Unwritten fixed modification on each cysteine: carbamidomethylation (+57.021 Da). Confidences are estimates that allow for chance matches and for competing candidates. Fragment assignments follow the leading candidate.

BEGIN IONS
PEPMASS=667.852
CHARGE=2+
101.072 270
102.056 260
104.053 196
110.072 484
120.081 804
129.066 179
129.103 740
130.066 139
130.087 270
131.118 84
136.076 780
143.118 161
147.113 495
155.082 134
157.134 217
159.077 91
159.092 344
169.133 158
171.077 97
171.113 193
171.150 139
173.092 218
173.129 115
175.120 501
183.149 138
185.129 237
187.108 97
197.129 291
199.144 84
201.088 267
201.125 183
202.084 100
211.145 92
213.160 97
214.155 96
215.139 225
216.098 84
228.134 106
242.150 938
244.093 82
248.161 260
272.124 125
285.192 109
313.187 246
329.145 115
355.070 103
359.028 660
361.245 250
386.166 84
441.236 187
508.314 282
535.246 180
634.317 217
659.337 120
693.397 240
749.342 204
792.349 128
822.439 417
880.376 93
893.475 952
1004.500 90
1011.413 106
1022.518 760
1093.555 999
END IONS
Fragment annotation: 147.113 [y1], 248.161 [y2], 361.245 [y3], 508.314 [y4], 693.397 [y6], 822.439 [y7], 893.475 [y8], 1022.518 [y9], 1093.555 [y10], 129.066 [b2], 242.150 [b3], 313.187 [b4], 129.103 [y1-H2O], 130.087 [y1-NH3], 1004.500 [y9-H2O], 101.072 [a2], 214.155 [a3], 285.192 [a4], 659.337 [prec-NH3++], 143.118 [internal GI-CO], 157.134 [internal IA-CO], 171.113 [internal GI], 173.092 [internal AE-CO], 185.129 [internal IA], 197.129 [internal LT-H2O], 201.088 [internal AE], 215.139 [internal LT], 216.098 [internal EN-CO], 244.093 [internal EN], 272.124 [internal AEA], 386.166 [internal AENA], 102.056 [immonium E], 120.081 [immonium F]
Top candidate: AGIAEAENAFLTK (confidence 99%)
Mods: none | Formula: C59H95N15O20 | Calculated monoisotopic mass: 1333.6878 Da | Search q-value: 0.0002 | Protein match: Protein phosphatase 2C, putative (Tb04.29M18.870, Q583I2) | Protein's organism: Trypanosoma brucei | Order not shown by the fragments: A1-G2, N8-A9

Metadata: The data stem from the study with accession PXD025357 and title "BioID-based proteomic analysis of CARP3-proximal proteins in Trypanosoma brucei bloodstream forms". The specimen is from Trypanosoma brucei. Recorded for this sample: material: cells; time: bloodstream form. Proteins were subjected to digestion with trypsin. The experiment used Q Exactive as its mass spectrometer. The peak lists were processed by MaxQuant, which moves fragments of known charge to their 1+ m/z.